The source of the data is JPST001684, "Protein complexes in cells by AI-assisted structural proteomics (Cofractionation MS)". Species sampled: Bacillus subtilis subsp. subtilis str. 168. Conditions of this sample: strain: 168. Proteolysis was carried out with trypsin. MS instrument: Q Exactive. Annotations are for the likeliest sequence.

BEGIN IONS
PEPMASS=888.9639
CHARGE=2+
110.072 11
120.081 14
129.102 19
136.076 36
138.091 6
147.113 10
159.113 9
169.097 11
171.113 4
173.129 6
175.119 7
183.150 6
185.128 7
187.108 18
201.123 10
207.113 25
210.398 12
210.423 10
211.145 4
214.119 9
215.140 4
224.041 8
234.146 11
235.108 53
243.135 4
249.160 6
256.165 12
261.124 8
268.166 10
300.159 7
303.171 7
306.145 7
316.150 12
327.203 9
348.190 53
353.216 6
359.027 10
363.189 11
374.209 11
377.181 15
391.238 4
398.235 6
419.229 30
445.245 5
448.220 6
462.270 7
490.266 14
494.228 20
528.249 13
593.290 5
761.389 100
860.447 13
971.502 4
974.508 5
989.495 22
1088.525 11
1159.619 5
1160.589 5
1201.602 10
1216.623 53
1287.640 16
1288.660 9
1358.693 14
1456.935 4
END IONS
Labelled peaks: 147.113 (y1 +K), 234.146 (y2 +S), 363.189 (y3 +E), 494.228 (y4 +M), 593.290 (y5 +V), 761.389 (y7 +PA), 860.447 (y8 +V), 989.495 (y9 +E), 1159.619 (y11 +GI), 1216.623 (y12 +G), 1287.640 (y13 +A), 1358.693 (y14 +A), 235.108 (b2 +AY), 348.190 (b3 +L), 419.229 (b4 +A), 490.266 (b5 +A), 129.102 (y1-H2O), 971.502 (y9-H2O), 207.113 (a2), 462.270 (a5), 169.097 (internal PA), 171.113 (internal GI), 185.128 (internal LA), 214.119 (internal AAA), 215.140 (internal IE-CO), 243.135 (internal IE), 256.165 (internal LAA), 268.166 (internal VPA), 327.203 (internal LAAA), 528.249 (internal PAVME), 136.076 (immonium Y)
Proposed peptide: AYLAAAGGIEVPAVMESK
Probability: 99%
Other candidates: -
Mods: none
Molecular formula: C79H129N19O25S
Precursor error: +0.3 ppm
Intensity explained: 69%
Cleavages seen: 14 of 17
Observed mass: 1775.913 Da
Order not fixed by the main ion series: A1-Y2, G8-I9, P12-A13